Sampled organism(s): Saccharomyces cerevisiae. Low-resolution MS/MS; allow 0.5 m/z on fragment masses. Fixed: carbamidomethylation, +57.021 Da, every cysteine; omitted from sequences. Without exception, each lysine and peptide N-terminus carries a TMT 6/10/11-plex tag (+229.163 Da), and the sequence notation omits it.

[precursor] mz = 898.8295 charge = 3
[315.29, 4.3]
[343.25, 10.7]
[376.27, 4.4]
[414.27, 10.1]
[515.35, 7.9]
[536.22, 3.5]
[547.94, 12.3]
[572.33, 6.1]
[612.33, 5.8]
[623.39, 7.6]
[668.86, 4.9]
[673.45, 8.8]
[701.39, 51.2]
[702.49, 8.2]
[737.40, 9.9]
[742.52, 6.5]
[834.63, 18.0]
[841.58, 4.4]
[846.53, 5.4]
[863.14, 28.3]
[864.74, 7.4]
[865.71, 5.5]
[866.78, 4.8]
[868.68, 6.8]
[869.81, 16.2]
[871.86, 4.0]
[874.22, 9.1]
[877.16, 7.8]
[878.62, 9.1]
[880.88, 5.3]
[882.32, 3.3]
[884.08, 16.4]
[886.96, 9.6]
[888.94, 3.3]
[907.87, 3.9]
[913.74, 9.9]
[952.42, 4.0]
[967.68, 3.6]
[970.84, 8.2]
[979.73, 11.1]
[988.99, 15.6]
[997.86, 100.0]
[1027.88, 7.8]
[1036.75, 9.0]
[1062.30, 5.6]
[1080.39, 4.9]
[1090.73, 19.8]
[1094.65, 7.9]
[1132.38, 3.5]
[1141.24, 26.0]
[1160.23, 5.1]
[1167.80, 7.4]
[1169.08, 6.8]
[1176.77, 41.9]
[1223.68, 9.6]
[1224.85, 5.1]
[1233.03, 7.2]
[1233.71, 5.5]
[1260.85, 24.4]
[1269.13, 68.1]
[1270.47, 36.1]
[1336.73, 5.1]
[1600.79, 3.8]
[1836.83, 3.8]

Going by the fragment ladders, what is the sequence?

The precursor m/z of 898.8295 at charge 3+ translates to a neutral mass of 2693.467 Da.

y series from the C-terminal end, starting value H2O + H+ (19.018):
y1 376.27: +357.25 = K(+229.16)
y2 536.22: +159.95 = C(+57.02)
y3 623.39: +87.17 = S
y4 737.40: +114.01 = N
y5 1094.65: +357.25 = K(+229.16)
y6 1223.68: +129.03 = E
y7 1336.73: +113.05 = L/I
Last y ion to MH+: 1357.74 = a gap (residues unknown)

Take a proton (1.007) as the start and read the b series from the N-terminus:
b1 343.25: +342.24 = L/I with the terminal +229.16
b2 414.27: +71.02 = A
b3 515.35: +101.08 = T
b4 572.33: +56.98 = G
b5 701.39: +129.06 = E
b 1600.79: +899.40 = a gap (residues unknown)

Across the two ladders, b 701.39 to the complement of y 1336.73: 657.36 = a gap (residues unknown)

From these steps alone: LATGE[657.36]LEKNSCK. L stands for leucine or isoleucine, which have the same mass.

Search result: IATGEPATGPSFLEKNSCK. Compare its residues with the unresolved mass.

The gap of 657.36 is PATGPSF, calculated 657.312.
Total: 2693.467 Da calculated, 2693.467 Da from the precursor.

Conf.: near certain
Interpreted peaks: [(997.86, "y14²⁺"), (701.39, "b5"), (1176.77, "y18²⁺"), (863.14, "y11²⁺"), (1141.24, "y17²⁺"), (1090.73, "y16²⁺"), (834.63, "y10²⁺"), (988.99, "y14-NH3²⁺ or y14-H2O²⁺"), (547.94, "y5²⁺"), (979.73, "b15²⁺"), (343.25, "b1"), (414.27, "b2"), (737.40, "y4"), (913.74, "y12²⁺"), (1223.68, "y6"), (1036.75, "b16²⁺"), (673.45, "a5"), (970.84, "b15-H2O²⁺"), (702.49, "b5 isotope"), (515.35, "b3"), (1094.65, "y5"), (623.39, "y3"), (1167.80, "y18-H2O²⁺"), (742.52, "y8²⁺"), (572.33, "b4"), (612.33, "y6²⁺"), (1062.30, "y15²⁺"), (1224.85, "y6 isotope"), (1160.23, "b18²⁺"), (1336.73, "y7"), (668.86, "y7²⁺"), (1080.39, "b17²⁺"), (376.27, "y1"), (841.58, "a7"), (315.29, "a1"), (1600.79, "b14"), (536.22, "y2")]